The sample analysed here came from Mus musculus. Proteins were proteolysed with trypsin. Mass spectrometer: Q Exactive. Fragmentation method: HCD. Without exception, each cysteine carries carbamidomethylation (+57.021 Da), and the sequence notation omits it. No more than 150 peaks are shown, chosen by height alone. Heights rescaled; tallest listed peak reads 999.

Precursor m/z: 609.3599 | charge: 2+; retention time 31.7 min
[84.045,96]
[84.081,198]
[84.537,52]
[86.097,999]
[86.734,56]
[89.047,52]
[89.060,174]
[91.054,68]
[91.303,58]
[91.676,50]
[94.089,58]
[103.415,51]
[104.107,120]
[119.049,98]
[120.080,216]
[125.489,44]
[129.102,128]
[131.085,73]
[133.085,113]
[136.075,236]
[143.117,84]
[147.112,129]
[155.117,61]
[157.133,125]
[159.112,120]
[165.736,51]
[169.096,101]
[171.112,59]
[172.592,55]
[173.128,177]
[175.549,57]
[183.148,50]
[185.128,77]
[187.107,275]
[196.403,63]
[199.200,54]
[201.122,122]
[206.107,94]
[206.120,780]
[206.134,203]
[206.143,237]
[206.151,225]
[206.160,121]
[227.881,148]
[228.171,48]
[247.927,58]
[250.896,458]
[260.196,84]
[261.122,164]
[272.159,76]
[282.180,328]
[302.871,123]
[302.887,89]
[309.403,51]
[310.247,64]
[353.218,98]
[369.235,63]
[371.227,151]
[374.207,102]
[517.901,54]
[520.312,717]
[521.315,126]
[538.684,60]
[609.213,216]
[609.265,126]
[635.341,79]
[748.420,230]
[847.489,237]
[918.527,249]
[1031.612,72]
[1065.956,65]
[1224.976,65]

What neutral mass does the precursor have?
It is 1216.705 Da, since (m/z − 1.00728) × 2 gives that value.

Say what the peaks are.
84.08: immonium K-NH3
86.10: immonium L/I
129.10: y1-H2O
136.08: immonium Y
143.12: AV-CO internal
147.11: y1
157.13: LA-CO internal
159.11: a2
169.10: b2-H2O
171.11: AV internal
173.13: SL-CO internal
185.13: LA internal
187.11: b2
201.12: SL internal
260.20: y2
261.12: PY internal
272.16: SLA internal
282.18: b3-H2O
353.22: b4-H2O
371.23: b4
374.21: PYI internal
520.31: y4
521.32: y4 isotope
635.34: y5
748.42: y6
847.49: y7
918.53: y8
1031.61: y9

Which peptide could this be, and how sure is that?
VSLAVLN(deam)PYIK (0.99)

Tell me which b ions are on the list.
b2 and b4.

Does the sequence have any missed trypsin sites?
No site was missed.

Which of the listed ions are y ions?
y1, y2, y4, y5, y6, y7, y8 and y9.

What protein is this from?
ATP synthase peripheral stalk subunit OSCP, mitochondrial (Atp5po, Q9DB20), residues 74 to 84.